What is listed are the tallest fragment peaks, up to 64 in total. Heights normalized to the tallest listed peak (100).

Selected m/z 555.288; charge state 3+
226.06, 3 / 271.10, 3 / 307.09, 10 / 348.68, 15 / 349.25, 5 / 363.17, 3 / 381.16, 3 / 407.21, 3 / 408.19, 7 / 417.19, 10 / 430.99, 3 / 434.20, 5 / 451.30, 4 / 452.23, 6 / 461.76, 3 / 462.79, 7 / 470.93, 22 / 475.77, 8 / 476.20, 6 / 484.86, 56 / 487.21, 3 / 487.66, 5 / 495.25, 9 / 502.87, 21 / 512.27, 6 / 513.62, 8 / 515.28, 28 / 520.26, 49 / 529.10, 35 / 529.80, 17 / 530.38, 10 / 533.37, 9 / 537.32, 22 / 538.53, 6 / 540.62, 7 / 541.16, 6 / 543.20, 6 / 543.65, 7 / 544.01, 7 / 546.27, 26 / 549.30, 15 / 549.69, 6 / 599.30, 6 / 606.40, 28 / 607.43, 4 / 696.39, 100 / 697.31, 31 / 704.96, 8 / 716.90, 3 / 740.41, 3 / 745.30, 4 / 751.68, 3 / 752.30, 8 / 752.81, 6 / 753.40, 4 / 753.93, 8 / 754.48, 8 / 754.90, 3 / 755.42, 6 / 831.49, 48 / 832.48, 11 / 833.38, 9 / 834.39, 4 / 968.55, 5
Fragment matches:
y4: 452.23
y5 +F: 599.30
y6 +P: 696.39
y6 2+: 348.68
y7 2+ +H: 417.19
y9 2+ +PQ: 529.80
b3 +(tmtpro)-EAT: 606.40
b5 +PQ: 831.49
b6 +H: 968.55
b6 2+: 484.86
b7 2+ +P: 533.37
b10 2+ +FGY: 716.90
prec-H2O 3+: 549.30
b3 iso1: 607.43
y6 iso1: 697.31
b5 iso1: 832.48
Assignment: (tmtpro)-EATPQHPFGYGR
Confidence: very strong
Modified residues: a TMTpro tag on the N-terminus; Elemental formula: C69[13C]7H111N19[15N]2O21; Calculated mass: 1662.8439 Da; Intensity explained: 45%; Taxon: Streptomyces formicae; Neutral mass: 1662.842 Da; Residues the ladder does not order: E1-T3, P4-Q5, G9-Y10, G11-R12

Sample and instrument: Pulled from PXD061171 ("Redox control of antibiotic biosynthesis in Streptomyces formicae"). Species: Streptomyces formicae. Recorded for this sample: material: whole-cell biomass; medium: SFM agar; time: 5 days growth. Peptides were generated by digestion with trypsin. Measured on Orbitrap Eclipse (CID). Low-resolution MS/MS; allow 0.5 m/z on fragment masses.